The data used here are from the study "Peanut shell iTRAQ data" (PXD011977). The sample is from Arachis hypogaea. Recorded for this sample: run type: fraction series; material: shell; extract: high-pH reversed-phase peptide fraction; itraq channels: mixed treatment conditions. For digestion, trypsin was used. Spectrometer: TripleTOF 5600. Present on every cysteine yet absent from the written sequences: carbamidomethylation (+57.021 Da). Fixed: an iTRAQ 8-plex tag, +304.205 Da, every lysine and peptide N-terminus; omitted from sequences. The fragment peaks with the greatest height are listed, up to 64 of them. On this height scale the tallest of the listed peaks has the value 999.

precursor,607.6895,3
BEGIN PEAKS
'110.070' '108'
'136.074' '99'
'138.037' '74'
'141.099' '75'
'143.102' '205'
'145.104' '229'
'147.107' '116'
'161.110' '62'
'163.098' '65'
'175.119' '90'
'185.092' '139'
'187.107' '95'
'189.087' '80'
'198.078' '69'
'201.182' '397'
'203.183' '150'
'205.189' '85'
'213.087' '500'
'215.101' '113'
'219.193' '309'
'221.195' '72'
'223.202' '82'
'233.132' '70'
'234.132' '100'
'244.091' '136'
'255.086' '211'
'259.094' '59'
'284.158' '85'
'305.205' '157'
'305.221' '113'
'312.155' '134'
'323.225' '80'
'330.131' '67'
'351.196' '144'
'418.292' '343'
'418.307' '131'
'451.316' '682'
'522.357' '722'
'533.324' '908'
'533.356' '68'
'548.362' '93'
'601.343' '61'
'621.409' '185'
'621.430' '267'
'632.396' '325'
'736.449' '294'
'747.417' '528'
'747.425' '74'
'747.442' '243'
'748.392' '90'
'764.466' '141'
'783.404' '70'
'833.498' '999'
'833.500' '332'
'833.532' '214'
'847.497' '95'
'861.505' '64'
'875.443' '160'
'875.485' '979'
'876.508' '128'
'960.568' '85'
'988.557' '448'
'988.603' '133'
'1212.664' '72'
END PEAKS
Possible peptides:
* LDVDQLPDVAK, 0.99
Mods: only the fixed ones; Chemical formula: C67[13C]14H137N19[15N]2O25; Theoretical neutral mass: 1820.0505 Da; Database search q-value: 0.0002; Source protein: Thioredoxin domain-containing protein (Ahy_B04g073353, A0A444ZQC8); Species: Arachis hypogaea; Neutral mass: 1820.047 Da; Residues the ladder does not order: none
Assigned peaks: 875.485 b5; 533.324 b2; 522.357 y2; 451.316 y1; 747.417 b4; 213.087 internal PD; 988.557 b6; 418.292 b1; 833.500 y5; 632.396 b3; 736.449 y4; 621.430 y3; 185.092 internal PD-CO; 244.091 internal DQ; 312.155 internal PDV; 215.101 internal DV; 187.107 internal DV-CO; 960.568 a6; 330.131 internal DVD